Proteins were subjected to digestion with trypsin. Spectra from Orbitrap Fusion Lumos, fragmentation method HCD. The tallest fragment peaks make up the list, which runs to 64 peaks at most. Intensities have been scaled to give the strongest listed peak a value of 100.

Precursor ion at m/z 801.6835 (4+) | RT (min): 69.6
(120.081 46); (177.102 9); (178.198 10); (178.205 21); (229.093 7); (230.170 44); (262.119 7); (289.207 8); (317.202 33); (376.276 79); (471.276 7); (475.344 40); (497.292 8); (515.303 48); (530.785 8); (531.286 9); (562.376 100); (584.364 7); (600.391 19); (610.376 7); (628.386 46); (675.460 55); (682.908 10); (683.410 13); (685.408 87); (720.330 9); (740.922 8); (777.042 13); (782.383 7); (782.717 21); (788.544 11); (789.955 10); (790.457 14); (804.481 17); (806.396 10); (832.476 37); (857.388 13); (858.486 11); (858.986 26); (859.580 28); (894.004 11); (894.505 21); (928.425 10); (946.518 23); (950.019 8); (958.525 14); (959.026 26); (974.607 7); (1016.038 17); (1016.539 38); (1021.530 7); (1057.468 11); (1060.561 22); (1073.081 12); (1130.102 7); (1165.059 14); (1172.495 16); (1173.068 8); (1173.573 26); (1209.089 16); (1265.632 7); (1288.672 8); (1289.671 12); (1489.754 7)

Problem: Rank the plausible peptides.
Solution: (+229.16)-SPTIGFNNLDEAHVDRYADALLSVK(+229.16)
Assignment confidence: 0.99

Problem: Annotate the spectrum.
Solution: y1 at 376.276 | y2 at 475.344 | y3 at 562.376 | y4 at 675.460 | y5 at 788.544 | y6 at 859.580 | y7 at 974.607 | y10 2+ at 682.908 | y12 2+ at 789.955 | y13 2+ at 858.486 | y14 2+ at 894.004 | y15 2+ at 958.525 | y16 2+ at 1016.038 | b1 at 317.202 | b3 at 515.303 | b4 at 628.386 | b5 at 685.408 | b6 at 832.476 | b7 at 946.518 | b8 at 1060.561 | b10 at 1288.672 | b19 2+ at 1173.068 | b19 3+ at 782.383 | y15-NH3 2+ at 950.019 | b3-H2O at 497.292 | b4-H2O at 610.376 | a1 at 289.207 | a4 at 600.391 | a6 at 804.481 | int NN at 229.093 | int FN at 262.119 | imm F at 120.081 | whole tag at 230.170 | y10 2+ isotope at 683.410 | y12 2+ isotope at 790.457 | y14 2+ isotope at 894.505 | y15 2+ isotope at 959.026 | y16 2+ isotope at 1016.539 | b10 isotope at 1289.671